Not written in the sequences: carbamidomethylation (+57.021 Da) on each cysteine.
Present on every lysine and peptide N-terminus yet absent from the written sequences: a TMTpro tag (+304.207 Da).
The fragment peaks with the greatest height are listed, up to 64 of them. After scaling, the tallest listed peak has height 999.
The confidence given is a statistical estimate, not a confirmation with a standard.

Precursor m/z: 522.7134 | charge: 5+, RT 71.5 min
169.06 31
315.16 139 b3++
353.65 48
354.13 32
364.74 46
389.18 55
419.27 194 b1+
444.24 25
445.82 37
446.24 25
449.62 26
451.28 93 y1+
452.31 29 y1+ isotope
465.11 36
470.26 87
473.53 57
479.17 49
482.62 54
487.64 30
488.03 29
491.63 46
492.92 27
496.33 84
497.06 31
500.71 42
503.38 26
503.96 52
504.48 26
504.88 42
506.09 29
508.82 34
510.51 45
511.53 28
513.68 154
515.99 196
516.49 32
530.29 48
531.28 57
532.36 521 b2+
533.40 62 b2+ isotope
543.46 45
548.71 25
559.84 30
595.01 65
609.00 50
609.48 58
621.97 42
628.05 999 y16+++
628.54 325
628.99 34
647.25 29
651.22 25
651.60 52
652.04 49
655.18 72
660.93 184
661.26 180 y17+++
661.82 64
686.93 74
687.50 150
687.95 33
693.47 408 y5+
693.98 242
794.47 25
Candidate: NIPVGTTLHAIELRPGGGAK, probability 50%; or NIPVGTTIHAIELRPGGGAK, probability 50%

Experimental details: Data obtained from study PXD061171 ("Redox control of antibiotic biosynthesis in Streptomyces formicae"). The sample was prepared from Streptomyces formicae. Recorded for this sample: material: whole-cell biomass; medium: SFM agar; time: 5 days growth. The proteins had been digested by trypsin. Recorded with CID fragmentation (instrument: Orbitrap Eclipse). Fragments were measured at unit resolution, so match them within 0.5 m/z.